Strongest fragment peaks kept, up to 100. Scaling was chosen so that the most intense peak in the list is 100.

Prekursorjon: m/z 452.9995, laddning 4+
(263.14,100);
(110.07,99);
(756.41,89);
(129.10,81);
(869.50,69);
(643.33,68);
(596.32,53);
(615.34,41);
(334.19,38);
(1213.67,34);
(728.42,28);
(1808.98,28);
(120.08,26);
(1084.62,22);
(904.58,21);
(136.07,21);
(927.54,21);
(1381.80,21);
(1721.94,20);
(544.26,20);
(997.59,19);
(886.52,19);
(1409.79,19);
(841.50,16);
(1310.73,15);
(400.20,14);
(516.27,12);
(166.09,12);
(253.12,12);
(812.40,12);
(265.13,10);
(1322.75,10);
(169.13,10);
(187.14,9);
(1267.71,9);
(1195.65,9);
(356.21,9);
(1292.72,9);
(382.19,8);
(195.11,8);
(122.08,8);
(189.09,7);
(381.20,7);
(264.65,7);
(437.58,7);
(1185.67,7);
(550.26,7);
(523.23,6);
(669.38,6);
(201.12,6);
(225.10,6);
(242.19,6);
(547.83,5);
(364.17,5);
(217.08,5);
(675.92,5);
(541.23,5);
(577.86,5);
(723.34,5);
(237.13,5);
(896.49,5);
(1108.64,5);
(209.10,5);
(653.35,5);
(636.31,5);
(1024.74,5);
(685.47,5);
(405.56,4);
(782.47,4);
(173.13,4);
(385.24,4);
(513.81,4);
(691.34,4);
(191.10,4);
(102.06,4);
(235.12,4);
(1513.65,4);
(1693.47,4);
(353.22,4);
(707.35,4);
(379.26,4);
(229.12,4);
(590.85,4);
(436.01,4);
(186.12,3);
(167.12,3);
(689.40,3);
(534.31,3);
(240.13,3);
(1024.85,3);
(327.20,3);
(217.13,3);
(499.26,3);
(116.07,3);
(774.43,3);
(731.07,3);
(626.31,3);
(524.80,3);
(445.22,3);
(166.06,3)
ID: SHRYVILKSEPVHPF
ID confidence: 0.99
Other candidates: none close
Molecular formula: C85H129N23O21
Theoretical neutral mass: 1807.9733 Da
Error: -2.5 ppm
Intensity explained: 71%
Bonds covered: 14 of 14
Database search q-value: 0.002
From protein: Prolow-density lipoprotein receptor-related protein 1 (LRP1, Q07954)
Location: 2409-2423
Precursor neutral mass: 1807.969 Da
Residues whose order the peaks leave open: none
Peak annotations: 166.09 is y1; 263.14 is y2; 400.20 is y3; 499.26 is y4; 596.32 is y5; 812.40 is y7; 1721.94 is y14; 225.10 is b2; 381.20 is b3; 191.10 is b3 2+; 544.26 is b4; 643.33 is b5; 756.41 is b6; 869.50 is b7; 997.59 is b8; 1084.62 is b9; 1213.67 is b10; 1310.73 is b11; 437.58 is b11 3+; 1409.79 is b12; 382.19 is y3-H2O; 707.35 is y6-H2O; 364.17 is b3-NH3; 626.31 is b5-NH3; 1195.65 is b10-H2O; 1292.72 is b11-H2O; 516.27 is a4; 615.34 is a5; 728.42 is a6; 841.50 is a7; 1185.67 is a10; 1381.80 is a12; 1808.98 is p; 189.09 is SE-CO internal; 217.08 is SE internal; 235.12 is HP internal; 237.13 is VH internal; 242.19 is LK internal; 334.19 is PVH internal; 102.06 is immonium E; 110.07 is immonium H; 120.08 is immonium F; 136.07 is immonium Y

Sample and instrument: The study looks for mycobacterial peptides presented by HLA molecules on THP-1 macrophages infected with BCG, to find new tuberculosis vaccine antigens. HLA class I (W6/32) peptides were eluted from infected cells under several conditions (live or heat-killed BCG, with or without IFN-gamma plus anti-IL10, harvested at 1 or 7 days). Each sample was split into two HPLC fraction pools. A protease was not used on the sample before the peptides were measured. Recorded on Orbitrap Fusion Lumos.